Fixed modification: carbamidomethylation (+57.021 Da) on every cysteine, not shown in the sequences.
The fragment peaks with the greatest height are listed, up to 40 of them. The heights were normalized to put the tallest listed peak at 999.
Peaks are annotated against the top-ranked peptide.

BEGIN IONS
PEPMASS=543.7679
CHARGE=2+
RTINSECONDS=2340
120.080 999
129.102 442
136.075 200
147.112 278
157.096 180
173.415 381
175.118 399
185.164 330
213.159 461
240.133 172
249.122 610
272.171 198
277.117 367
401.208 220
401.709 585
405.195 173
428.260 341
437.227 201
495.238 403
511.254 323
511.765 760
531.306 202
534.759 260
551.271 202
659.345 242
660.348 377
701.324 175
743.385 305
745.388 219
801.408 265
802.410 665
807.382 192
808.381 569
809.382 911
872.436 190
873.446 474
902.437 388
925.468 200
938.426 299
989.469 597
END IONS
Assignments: 147.112 [y1], 902.437 [y8], 989.469 [y9], 495.238 [y9²⁺], 129.102 [y1-H2O], 925.468 [y9-CH4SO], 157.096 [a2], 511.765 [p-CH4SO²⁺], 534.759 [p-H2O²⁺]
Peptide call: PSGSDHVM(ox)LK
Assignment confidence: possible
Not ruled out: nothing close

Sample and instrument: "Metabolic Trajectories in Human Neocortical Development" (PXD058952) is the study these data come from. Biological source: Homo sapiens. Cleavage enzyme: trypsin. Fragmentation was carried out by HCD, with Orbitrap Fusion as the instrument.